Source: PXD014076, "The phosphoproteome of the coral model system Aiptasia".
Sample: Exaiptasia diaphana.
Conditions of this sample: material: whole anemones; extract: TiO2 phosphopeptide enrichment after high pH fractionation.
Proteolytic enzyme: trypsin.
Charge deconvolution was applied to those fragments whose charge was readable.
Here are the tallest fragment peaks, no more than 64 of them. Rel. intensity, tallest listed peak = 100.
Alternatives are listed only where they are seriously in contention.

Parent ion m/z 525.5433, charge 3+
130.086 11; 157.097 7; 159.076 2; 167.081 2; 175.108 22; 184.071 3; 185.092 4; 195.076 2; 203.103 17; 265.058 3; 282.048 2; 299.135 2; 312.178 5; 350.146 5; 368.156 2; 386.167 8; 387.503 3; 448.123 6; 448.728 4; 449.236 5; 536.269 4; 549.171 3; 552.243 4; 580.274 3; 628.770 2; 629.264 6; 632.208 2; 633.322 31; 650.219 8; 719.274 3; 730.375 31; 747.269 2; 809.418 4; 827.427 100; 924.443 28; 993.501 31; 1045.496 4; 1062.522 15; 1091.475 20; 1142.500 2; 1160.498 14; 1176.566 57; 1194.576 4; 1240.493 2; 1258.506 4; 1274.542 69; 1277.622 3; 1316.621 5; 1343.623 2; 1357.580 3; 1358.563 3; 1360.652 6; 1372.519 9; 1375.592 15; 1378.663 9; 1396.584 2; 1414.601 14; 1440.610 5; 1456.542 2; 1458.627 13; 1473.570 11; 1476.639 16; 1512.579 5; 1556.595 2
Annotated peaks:
* 312.178 = y2 +HR
* 449.236 = y3 +H
* 536.269 = y4 +S
* 633.322 = y5 +P
* 730.375 = y6 +P
* 827.427 = y7 +P
* 1091.475 = y9 +PS(+79.97)
* 1372.519 = y11 +NS(+79.97)
* 1473.570 = y12 +T
* 203.103 = b2 +TT
* 809.418 = y7-H2O
* 448.728 = y8-H3PO4²⁺
* 993.501 = y9-H3PO4
* 1160.498 = y10-H3PO4
* 1274.542 = y11-H3PO4
* 1375.592 = y12-H3PO4
* 1456.542 = y12-NH3
* 185.092 = b2-H2O
* 299.135 = b3-H2O
* 386.167 = b4-H3PO4
* 650.219 = b6-H3PO4
* 747.269 = b7-H3PO4
* 175.108 = a2
* 265.058 = int(S(+79.97)P)
* 282.048 = int(NS(+79.97))
Candidate: TTNS(+79.97)PS(+79.97)PPPSHHR - 0.95
Modifications: phosphorylation on S4 and phosphorylation on S6
Elemental formula: C59H93N21O26P2
Calculated monoisotopic mass: 1573.6076 Da
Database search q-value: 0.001
Residues whose order the peaks leave open: N3-S4, P5-S6, H12-R13